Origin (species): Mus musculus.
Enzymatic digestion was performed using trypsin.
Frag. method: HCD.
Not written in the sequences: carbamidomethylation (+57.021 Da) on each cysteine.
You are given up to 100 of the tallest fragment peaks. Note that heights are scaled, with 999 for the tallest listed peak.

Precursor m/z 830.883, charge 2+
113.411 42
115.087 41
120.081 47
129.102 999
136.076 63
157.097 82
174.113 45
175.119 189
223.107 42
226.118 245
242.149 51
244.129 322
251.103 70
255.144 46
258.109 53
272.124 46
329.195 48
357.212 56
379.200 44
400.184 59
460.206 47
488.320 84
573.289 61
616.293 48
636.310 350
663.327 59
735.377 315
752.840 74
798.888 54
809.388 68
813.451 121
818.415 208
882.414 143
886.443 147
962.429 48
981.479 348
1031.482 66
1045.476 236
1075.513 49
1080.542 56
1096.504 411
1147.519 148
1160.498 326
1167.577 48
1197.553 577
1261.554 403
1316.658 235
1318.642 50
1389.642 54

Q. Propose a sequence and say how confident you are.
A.
  [+43.0058]-IDKTDYM[+15.9949]VGSYGPR, 85%
  anything else, 15%

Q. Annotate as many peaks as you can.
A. 175.119 [y1], 329.195 [y3], 636.310 [y6], 735.377 [y7], 882.414 [y8], 1045.476 [y9], 1160.498 [y10], 1261.554 [y11], 1389.642 [y12], 752.840 [y13^2], 157.097 [b1], 272.124 [b2], 616.293 [b5], 255.144 [y2-NH3], 818.415 [y8-CH4SO], 981.479 [y9-CH4SO], 1096.504 [y10-CH4SO], 1197.553 [y11-CH4SO], 129.102 [a1], 244.129 [a2], 798.888 [precursor-CH4SO^2], 223.107 [internal SY-CO], 251.103 [internal SY], 460.206 [internal DKTD], 136.076 [immonium Y]

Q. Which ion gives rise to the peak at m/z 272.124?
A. The identity of the m/z 272.124 peak is b2: the first 2 residues (ID), charge 1+.

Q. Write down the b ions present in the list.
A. b1, b2 and b5.

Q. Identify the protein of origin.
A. Rho GDP-dissociation inhibitor 1 (Arhgdia, Q99PT1), residues 139 to 152.